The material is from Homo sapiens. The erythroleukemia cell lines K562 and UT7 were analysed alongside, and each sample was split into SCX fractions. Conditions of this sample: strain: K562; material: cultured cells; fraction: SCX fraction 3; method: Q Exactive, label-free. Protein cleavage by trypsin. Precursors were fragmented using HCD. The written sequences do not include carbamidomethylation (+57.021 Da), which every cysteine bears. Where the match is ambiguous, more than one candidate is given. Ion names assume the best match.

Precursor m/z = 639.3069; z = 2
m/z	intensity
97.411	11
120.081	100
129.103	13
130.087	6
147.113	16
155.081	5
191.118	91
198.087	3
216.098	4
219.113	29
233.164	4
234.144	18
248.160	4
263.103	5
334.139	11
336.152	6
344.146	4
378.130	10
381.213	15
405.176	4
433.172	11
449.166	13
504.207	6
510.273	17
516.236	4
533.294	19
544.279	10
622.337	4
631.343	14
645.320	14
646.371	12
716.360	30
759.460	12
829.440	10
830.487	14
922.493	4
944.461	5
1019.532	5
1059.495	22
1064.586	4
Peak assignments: 147.113 -> y1 | 234.144 -> y2 | 381.213 -> y3 | 544.279 -> y4 | 645.320 -> y5 | 716.360 -> y6 | 829.440 -> y7 | 944.461 -> y8 | 1059.495 -> y9 | 219.113 -> b2 | 334.139 -> b3 | 449.166 -> b4 | 129.103 -> y1-H2O | 130.087 -> y1-NH3 | 191.118 -> a2 | 263.103 -> int FD | 336.152 -> int ATY | 344.146 -> int DDI | 378.130 -> int FDD | 120.081 -> immonium F
Sequences that fit: {"AFDDIATYFSK": "more likely than not", "AFN[+0.9840]DIATYFSK": "less likely"}
Different peptides fit this precursor.